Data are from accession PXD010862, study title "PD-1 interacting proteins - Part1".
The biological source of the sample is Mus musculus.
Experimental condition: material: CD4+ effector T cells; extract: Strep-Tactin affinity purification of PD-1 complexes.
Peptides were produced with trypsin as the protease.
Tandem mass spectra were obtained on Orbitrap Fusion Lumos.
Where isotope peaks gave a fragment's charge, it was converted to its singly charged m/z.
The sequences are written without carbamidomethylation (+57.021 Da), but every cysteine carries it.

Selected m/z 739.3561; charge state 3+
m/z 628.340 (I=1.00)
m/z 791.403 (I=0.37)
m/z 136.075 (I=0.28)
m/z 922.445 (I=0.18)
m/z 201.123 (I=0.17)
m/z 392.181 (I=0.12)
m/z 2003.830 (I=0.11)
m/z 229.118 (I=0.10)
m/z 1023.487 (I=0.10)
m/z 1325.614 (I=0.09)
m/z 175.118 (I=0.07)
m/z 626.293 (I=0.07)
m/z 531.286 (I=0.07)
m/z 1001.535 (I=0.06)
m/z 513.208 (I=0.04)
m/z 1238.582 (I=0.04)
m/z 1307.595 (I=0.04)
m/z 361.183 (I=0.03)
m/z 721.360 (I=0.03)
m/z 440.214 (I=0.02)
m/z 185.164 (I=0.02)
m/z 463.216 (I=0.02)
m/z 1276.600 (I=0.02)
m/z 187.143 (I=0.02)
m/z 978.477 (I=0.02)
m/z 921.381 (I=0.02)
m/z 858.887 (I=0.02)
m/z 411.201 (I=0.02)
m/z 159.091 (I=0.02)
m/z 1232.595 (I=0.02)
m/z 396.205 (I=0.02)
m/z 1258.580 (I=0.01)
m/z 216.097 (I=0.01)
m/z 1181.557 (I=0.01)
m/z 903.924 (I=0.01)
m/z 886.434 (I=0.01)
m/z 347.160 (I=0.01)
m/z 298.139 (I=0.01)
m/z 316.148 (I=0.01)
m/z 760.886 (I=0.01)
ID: DLYAN[+0.9840]TVLSGGTTMYPGIADR
Chance of being right: 50%
Could also be: DLYAN[+0.9840]TVLSGGTTMYPGLADR, 50%
Observed mass: 2215.046 Da
Labelled peaks for the first candidate: 136.075 [imm Y], 175.118 [y1], 201.123 [a2], 216.097 [internal GGT], 229.118 [b2], 298.139 [internal N[+0.9840]TV-H2O], 316.148 [internal N[+0.9840]TV], 361.183 [y3], 392.181 [b3], 396.205 [y7(2+)], 463.216 [b4], 531.286 [y5], 628.340 [y6], 791.403 [y7], 922.445 [y8], 978.477 [b9], 1023.487 [y9], 1181.557 [y11], 1238.582 [y12], 1276.600 [b13-H2O], 1307.595 [y13-H2O], 1325.614 [y13]